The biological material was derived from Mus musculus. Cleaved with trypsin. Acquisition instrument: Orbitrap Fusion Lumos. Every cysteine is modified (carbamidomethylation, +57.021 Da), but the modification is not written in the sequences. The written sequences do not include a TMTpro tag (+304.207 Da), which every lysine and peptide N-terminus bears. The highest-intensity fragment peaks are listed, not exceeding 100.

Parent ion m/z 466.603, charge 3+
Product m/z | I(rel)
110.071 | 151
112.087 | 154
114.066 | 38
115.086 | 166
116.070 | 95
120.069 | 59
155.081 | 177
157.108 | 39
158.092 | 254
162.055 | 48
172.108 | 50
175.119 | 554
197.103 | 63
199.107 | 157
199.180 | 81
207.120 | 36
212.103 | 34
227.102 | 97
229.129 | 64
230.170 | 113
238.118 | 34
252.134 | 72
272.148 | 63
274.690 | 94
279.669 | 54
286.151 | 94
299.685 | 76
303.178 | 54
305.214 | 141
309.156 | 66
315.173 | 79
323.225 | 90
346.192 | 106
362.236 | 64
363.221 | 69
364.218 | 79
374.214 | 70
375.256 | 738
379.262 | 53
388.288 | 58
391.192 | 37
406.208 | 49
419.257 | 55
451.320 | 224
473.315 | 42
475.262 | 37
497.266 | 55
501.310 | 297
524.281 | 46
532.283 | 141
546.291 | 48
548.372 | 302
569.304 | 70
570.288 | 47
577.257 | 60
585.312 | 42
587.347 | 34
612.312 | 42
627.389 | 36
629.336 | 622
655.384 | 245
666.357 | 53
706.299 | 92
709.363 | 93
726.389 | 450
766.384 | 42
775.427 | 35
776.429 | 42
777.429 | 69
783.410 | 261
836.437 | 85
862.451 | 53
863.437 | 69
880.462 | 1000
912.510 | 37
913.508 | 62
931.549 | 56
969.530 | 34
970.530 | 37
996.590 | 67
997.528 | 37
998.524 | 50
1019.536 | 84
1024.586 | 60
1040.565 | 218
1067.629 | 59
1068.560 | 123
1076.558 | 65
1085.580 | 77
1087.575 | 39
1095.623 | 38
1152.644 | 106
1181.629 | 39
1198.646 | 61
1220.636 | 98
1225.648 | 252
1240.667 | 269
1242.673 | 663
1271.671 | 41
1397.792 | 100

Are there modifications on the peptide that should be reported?
None.

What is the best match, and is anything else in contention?
#1 GRPGPPGTAGAR	confident, 99%

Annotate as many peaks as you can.
880.462 → y10
629.336 → y7
175.119 → y1
726.389 → y8
501.310 → b2-NH3
783.410 → y9
158.092 → y1-NH3
655.384 → b4-NH3
155.081 → PG internal
112.087 → imm(R-NH3)
305.214 → intact tag
532.283 → y6
1152.644 → b10
346.192 → y11+++
1397.792 → p
286.151 → y3-NH3
709.363 → y8-NH3
1019.536 → y11-NH3
315.173 → y7++
299.685 → b3-NH3++
252.134 → PGP internal
374.214 → y4
863.437 → y10-NH3
996.590 → a8
309.156 → GPPG internal
229.129 → y2-NH3
362.236 → b1
1024.586 → b8
1067.629 → a9
303.178 → y3
862.451 → y10-H2O
406.208 → PGPPG internal
766.384 → y9-NH3
612.312 → y7-NH3
157.108 → y1-H2O
1095.623 → b9
475.262 → y5